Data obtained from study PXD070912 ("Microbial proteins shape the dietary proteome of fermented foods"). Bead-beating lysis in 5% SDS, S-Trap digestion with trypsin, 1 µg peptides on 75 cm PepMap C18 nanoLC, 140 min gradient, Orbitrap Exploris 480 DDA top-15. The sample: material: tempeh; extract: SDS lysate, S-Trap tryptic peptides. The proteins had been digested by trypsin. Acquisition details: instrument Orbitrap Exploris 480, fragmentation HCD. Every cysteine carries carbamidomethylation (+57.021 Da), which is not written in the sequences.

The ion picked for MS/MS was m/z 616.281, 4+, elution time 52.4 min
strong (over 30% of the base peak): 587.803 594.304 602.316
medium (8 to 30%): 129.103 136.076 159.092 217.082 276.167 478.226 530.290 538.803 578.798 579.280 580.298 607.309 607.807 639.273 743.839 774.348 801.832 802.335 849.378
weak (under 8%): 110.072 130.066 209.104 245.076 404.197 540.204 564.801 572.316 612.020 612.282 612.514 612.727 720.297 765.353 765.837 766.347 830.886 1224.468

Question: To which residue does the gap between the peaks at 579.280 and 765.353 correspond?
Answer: The two peaks differ by 186.073; this matches tryptophan (W), residue mass 186.079.

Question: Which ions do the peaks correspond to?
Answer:
* 110.072 = imm. H
* 136.076 = imm. Y
* 159.092 = imm. W
* 209.104 = b2
* 276.167 = y2
* 478.226 = y4
* 540.204 = b5
* 579.280 = y5
* 612.020 = parent-NH3(4+)
* 639.273 = b6
* 743.839 = b13(2+)
* 765.353 = y6
* 765.837 = y13-NH3(2+)
* 774.348 = y13(2+)
* 802.335 = b7
* 830.886 = y14(2+)
* 849.378 = b15(2+)

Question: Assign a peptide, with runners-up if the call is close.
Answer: HASDEVYLGERDNPNWTSDTR (almost certain)

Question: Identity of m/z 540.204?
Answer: Peak at m/z 540.204, assigned b5: the first 5 residues (HASDE), charge 1+.

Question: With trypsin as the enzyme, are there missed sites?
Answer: 1, namely after R11.

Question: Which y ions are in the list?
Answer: y2, y4, y5, y6, y13 and y14.